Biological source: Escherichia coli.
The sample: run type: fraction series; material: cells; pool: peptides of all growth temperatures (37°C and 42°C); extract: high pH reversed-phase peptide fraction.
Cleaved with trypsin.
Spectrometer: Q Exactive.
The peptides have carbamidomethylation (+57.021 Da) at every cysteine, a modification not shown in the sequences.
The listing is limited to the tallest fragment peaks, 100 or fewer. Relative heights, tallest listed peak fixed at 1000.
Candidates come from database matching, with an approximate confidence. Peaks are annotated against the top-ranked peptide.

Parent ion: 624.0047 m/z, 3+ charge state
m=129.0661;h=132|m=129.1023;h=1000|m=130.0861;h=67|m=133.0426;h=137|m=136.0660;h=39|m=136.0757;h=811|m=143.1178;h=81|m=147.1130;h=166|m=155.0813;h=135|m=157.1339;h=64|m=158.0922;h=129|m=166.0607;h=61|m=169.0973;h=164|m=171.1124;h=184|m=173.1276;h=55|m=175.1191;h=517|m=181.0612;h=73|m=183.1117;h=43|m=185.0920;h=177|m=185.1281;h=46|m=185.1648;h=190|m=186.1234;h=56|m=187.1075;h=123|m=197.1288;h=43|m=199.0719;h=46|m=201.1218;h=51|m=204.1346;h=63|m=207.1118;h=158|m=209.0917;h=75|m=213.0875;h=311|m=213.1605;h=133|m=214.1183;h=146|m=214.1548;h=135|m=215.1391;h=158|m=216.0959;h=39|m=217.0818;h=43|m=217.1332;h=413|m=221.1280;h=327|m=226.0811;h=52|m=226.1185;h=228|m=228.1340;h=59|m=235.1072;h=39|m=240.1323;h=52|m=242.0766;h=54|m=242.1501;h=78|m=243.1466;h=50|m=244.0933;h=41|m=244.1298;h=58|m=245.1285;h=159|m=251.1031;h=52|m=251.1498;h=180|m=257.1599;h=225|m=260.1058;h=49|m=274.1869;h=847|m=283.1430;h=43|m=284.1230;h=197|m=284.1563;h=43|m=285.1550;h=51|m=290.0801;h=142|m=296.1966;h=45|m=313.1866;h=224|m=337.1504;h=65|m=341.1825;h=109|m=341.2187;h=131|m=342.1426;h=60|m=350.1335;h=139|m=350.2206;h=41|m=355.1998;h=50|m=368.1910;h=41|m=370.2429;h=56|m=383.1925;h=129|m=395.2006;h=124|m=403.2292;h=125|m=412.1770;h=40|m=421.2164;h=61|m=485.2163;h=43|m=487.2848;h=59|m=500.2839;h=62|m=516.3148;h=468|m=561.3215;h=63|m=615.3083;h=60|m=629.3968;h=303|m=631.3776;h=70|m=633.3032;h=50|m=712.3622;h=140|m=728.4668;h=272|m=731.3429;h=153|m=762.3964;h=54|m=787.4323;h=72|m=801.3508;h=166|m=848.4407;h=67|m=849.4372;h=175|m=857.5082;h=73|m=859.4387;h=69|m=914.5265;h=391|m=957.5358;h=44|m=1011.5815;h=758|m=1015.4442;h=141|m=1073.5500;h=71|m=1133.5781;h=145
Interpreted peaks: {"175.12": "y1+", "274.19": "y2+", "403.23": "y3+", "516.31": "y4+", "629.40": "y5+", "728.47": "y6+", "857.51": "y7+", "914.53": "y8+", "1011.58": "y9+", "245.13": "b2+", "731.34": "b6+", "859.44": "b7+", "158.09": "y1-NH3+", "257.16": "y2-NH3+", "342.14": "b3-H2O+", "421.22": "b7-H2O++", "217.13": "a2+", "284.12": "internal-PGE", "341.18": "internal-PDK", "383.19": "internal-PGEV", "500.28": "internal-KENK", "712.36": "internal-PDKENK"}
Proposed peptide: FPDKENKPGEVILEVR (0.99)
Modifications: none
Elemental formula: C84H136N22O26
Theoretical neutral mass: 1868.9996 Da
Bond coverage: 11 of 15
Organism: Escherichia coli
Precursor neutral mass: 1868.992 Da